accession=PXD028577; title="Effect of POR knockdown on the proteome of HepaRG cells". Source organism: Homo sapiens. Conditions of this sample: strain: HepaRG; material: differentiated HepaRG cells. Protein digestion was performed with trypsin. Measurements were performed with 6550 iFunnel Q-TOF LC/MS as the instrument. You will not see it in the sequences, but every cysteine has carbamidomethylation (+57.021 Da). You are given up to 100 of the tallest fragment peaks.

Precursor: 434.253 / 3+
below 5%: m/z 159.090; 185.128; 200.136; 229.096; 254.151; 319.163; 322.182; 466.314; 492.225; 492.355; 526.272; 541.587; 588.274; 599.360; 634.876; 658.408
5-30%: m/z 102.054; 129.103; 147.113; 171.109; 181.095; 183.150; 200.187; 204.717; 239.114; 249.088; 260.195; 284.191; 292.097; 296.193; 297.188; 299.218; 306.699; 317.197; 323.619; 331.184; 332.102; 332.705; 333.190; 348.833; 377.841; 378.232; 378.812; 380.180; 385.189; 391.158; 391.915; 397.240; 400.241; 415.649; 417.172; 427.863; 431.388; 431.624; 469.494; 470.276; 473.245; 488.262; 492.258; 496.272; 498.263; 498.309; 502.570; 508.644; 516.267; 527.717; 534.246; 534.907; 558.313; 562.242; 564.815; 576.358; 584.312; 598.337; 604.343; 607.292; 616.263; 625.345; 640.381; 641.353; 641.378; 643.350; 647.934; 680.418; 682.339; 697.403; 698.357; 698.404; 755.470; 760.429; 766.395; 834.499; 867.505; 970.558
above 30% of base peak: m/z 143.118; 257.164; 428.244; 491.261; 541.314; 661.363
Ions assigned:
- 147.113: y1
- 333.190: y2
- 491.261: y4
- 604.343: y5
- 661.363: y6
- 760.429: y7
- 970.558: y9
- 200.136: b2
- 541.314: b5
- 640.381: b6
- 697.403: b7
- 867.505: b9
- 129.103: y1-H2O
- 473.245: y4-H2O
- 643.350: y6-H2O
- 322.182: y6-H2O++
- 428.244: prec-H2O+++
- 470.276: internal KMPI
- 159.090: W immonium
Shortlist:
  AKMPIVGLGTWK | 0.99
Monoisotopic mass: 1299.7373 Da
Matched intensity: 35%
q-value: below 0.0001
Protein match: Aldo-keto reductase family 1 member B10 (AKR1B10, O60218)
Position in protein: 11-22